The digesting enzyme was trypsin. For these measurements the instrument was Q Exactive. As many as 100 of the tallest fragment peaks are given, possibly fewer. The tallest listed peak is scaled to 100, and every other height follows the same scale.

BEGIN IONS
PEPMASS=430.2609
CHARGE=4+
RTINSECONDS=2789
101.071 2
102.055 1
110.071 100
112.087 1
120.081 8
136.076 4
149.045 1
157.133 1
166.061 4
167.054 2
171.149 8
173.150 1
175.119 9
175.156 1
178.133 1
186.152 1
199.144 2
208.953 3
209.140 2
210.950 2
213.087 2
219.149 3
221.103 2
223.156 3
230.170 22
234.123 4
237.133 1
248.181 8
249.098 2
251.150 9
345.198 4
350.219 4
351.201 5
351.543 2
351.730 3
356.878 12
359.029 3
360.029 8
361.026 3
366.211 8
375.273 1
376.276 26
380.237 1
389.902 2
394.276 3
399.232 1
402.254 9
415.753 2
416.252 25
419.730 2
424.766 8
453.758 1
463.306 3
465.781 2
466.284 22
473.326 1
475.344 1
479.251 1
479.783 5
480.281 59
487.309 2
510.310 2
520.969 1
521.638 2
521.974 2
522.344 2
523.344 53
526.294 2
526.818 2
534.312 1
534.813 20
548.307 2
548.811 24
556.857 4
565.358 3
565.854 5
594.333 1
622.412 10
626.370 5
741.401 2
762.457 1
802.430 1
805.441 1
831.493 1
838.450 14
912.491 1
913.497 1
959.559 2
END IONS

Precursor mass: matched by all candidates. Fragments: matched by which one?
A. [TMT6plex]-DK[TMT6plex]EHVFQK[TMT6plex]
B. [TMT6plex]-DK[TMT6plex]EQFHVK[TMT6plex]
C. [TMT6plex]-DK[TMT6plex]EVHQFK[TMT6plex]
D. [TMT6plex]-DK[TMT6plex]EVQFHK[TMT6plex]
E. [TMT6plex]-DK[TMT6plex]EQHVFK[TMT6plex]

E, peptide [TMT6plex]-DK[TMT6plex]EQHVFK[TMT6plex]. Matched b and y ions by option: 6 for A, 9 for B, 9 for C, 6 for D and 13 for E.

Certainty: 99%
Matched peaks: 101.07 (immonium Q), 102.06 (immonium E), 110.07 (immonium H), 120.08 (immonium F), 209.14 (internal-HV-CO), 230.17 (tag ion), 237.13 (internal-HV), 345.20 (b1), 351.73 (b2²⁺), 366.21 (b5³⁺), 376.28 (y1), 380.24 (y4²⁺), 399.23 (b6³⁺), 416.25 (b3²⁺), 480.28 (b4²⁺), 487.31 (internal-K[TMT6plex]E), 523.34 (y2), 548.81 (b5²⁺), 622.41 (y3), 831.49 (b3), 959.56 (b4)